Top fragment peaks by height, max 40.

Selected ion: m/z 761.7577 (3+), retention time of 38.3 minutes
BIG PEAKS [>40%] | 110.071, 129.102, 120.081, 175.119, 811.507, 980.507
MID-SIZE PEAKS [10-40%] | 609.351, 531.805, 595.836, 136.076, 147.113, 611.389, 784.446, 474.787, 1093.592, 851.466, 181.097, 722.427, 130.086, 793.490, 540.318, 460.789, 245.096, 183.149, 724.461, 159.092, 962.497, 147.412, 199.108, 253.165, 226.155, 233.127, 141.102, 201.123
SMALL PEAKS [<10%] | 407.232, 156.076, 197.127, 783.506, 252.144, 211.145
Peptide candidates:
1. LRVLELSHNQIEELPSLHR: 0.99
Elemental formula: C100H167N31O30; Precursor error: +0.8 ppm; Bonds covered: 11 of 18; Precursor neutral mass: 2282.251 Da
Annotated peaks: 110.071 (H immonium) | 175.119 (y1) | 811.507 (b7) | 980.507 (y8) | 609.351 (y5) | 531.805 (b9++) | 595.836 (b10++) | 611.389 (b5) | 474.787 (b8++) | 1093.592 (y9) | 851.466 (y7) | 722.427 (y6) | 793.490 (b7-H2O) | 183.149 (LP-CO internal) | 724.461 (b6) | 962.497 (y8-H2O) | 253.165 (b2-NH3) | 201.123 (LS internal) | 783.506 (a7) | 211.145 (LP internal)

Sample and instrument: Recorded for this sample: run type: standard. Method used for fragmentation: HCD. Sample: chemically synthesised peptides.